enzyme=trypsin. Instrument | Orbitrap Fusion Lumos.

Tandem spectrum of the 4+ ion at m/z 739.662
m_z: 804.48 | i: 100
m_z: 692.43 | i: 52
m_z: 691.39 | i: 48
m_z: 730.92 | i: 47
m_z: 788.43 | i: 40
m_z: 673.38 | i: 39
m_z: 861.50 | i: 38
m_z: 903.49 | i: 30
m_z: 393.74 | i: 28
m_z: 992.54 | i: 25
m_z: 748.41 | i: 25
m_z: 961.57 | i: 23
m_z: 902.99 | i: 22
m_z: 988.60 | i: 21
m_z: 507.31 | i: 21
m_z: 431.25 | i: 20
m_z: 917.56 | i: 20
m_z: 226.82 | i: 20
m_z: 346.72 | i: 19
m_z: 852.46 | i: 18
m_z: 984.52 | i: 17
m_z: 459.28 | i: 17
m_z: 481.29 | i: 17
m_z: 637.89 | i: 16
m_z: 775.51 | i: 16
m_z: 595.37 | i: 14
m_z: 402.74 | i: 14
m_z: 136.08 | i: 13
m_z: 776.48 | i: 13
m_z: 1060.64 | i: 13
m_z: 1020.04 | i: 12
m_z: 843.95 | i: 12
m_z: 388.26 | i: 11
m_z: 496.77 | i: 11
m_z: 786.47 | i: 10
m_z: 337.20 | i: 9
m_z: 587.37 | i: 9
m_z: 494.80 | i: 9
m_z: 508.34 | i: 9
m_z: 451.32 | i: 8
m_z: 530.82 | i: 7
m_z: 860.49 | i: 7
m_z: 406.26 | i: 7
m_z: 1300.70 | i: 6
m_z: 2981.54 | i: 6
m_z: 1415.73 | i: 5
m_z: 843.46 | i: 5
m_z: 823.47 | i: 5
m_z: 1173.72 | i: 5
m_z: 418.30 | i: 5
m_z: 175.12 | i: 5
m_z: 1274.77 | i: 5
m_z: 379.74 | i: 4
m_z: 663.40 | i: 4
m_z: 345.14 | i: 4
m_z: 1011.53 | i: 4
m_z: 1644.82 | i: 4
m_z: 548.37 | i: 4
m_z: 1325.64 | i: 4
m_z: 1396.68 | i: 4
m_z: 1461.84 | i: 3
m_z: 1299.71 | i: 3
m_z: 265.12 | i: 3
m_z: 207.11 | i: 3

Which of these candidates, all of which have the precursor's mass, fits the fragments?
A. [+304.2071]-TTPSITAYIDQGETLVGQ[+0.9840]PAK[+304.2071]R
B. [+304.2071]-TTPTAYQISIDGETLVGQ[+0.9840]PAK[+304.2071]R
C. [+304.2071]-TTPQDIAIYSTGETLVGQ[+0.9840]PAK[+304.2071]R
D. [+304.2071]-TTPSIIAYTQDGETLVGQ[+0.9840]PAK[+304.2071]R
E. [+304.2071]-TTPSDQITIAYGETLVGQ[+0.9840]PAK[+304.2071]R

Selected: D, [+304.2071]-TTPSIIAYTQDGETLVGQ[+0.9840]PAK[+304.2071]R.

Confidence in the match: 0.95
Annotated peaks: 136.08 (imm Y) | 175.12 (y1+) | 226.82 (y3+++) | 265.12 (YT internal) | 345.14 (TQD internal) | 379.74 (y4-NH3++) | 388.26 (y4++) | 406.26 (b1+) | 481.29 (y6++) | 507.31 (b2+) | 530.82 (y7++) | 587.37 (y8++) | 637.89 (y9++) | 663.40 (a4+) | 673.38 (b4-H2O+) | 691.39 (b4+) | 730.92 (y11++) | 775.51 (y4+) | 776.48 (a5+) | 786.47 (b5-H2O+) | 788.43 (y12++) | 804.48 (b5+) | 843.46 (y13-H2O++) | 843.95 (y13-NH3++) | 852.46 (y13++) | 902.99 (y14++) | 903.49 (y14++ isotope) | 917.56 (b6+) | 961.57 (y6+) | 984.52 (y15++) | 988.60 (b7+) | 1020.04 (y16++) | 1060.64 (y7+) | 1173.72 (y8+) | 1274.77 (y9+)